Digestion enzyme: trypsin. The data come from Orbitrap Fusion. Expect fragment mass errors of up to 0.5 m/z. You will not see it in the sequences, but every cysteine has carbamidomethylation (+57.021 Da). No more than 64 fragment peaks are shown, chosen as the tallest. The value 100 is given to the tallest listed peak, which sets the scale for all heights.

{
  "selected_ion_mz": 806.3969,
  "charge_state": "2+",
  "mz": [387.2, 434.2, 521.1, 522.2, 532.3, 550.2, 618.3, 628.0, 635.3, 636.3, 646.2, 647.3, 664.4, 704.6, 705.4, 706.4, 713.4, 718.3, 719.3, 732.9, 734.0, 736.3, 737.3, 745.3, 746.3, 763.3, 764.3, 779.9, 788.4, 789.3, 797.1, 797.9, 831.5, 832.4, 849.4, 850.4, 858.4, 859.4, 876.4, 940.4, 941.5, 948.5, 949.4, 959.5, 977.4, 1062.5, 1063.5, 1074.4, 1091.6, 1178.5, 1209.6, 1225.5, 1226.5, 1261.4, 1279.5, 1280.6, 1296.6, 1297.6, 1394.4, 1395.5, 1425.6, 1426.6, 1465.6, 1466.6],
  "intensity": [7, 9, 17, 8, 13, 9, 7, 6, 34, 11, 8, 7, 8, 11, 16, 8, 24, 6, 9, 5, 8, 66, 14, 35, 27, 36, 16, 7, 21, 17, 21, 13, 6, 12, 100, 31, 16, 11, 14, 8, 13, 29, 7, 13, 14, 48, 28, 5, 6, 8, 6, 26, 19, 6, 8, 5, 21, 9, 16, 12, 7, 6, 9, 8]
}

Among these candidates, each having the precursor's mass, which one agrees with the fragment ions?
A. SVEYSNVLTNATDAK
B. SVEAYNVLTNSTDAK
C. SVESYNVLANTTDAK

Choose B, SVEAYNVLTNSTDAK. The number of matched b and y ions is 9 for A, 22 for B and 10 for C.

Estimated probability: 0.99
Labelled peaks:
b4	387.2
y4	434.2
y5	521.1
b5	550.2
y6-NH3	618.3
y6	635.3
y6 isotope	636.3
b6-H2O	646.2
b6	664.4
y13++	713.4
y7-H2O	718.3
y7-NH3	719.3
y7	736.3
y7 isotope	737.3
b7-H2O	745.3
b7	763.3
b7 isotope	764.3
y8-H2O	831.5
y8-NH3	832.4
y8	849.4
y8 isotope	850.4
b8-H2O	858.4
b8	876.4
y9	948.5
b9-H2O	959.5
b9	977.4
y10	1062.5
y10 isotope	1063.5
b10-NH3	1074.4
b10	1091.6
b11	1178.5
y11	1225.5
y11 isotope	1226.5
b12-H2O	1261.4
b12	1279.5
b12 isotope	1280.6
y12	1296.6
y12 isotope	1297.6
b13	1394.4
b13 isotope	1395.5
y13	1425.6
y13 isotope	1426.6
b14	1465.6
b14 isotope	1466.6